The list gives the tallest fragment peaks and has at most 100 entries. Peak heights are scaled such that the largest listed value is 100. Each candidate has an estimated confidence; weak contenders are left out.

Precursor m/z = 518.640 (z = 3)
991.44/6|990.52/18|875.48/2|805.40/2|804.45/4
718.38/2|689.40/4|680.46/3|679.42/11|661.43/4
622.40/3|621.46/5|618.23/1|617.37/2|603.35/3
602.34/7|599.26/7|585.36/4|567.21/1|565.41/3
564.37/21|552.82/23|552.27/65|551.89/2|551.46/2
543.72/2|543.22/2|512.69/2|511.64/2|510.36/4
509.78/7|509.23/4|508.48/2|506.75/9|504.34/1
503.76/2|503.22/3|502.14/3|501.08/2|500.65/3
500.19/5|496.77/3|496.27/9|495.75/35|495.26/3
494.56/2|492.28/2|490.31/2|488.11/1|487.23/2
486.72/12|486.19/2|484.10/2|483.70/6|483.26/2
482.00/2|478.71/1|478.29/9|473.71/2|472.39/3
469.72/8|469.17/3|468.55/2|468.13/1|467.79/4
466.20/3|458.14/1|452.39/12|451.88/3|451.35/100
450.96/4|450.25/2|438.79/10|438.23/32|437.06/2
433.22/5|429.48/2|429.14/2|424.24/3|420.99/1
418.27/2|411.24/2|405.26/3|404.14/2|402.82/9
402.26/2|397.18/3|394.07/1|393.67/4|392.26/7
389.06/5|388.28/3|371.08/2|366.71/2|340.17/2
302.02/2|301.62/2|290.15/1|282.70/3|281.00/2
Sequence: (tmtpro)-SPLSDADLK(tmtpro)
Est. probability: 0.99
Also possible: nothing close
Modified residues: a TMTpro tag on the N-terminus and a TMTpro tag on K9; Calculated monoisotopic mass: 1552.8958 Da; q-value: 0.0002; Source protein: Non-specific DNA-binding protein Dps / Iron-binding ferritin-like antioxidant protein / Ferroxidase (KY5_5884, A0A291QH19); Residues: 6-14; Protein's organism: Streptomyces formicae; Neutral mass: 1552.898 Da; Residues the ladder does not order: P2-L3
What each peak is: b1 = 392.26, b5^2+ = 402.82, b6^2+ = 438.23, y1 = 451.35, b7-H2O^2+ = 486.72, b7^2+ = 495.75, b8^2+ = 552.27, y2 = 564.37, y2 isotope = 565.41, b3 = 602.34, b3 isotope = 603.35, y3 = 679.42, y3 isotope = 680.46, b4 = 689.40, b5 = 804.45, b5 isotope = 805.40, b7 = 990.52, b7 isotope = 991.44

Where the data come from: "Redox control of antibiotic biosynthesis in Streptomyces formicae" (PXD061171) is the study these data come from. Derived from Streptomyces formicae. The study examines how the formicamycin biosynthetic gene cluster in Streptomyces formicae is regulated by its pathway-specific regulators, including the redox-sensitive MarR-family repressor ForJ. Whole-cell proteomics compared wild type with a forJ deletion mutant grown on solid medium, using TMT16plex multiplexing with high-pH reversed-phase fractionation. Conditions of this sample: material: whole-cell biomass; medium: SFM agar; time: 5 days growth. Proteins were digested with trypsin. Acquisition: CID on Orbitrap Eclipse. Fragments were measured at unit resolution, so match them within 0.5 m/z.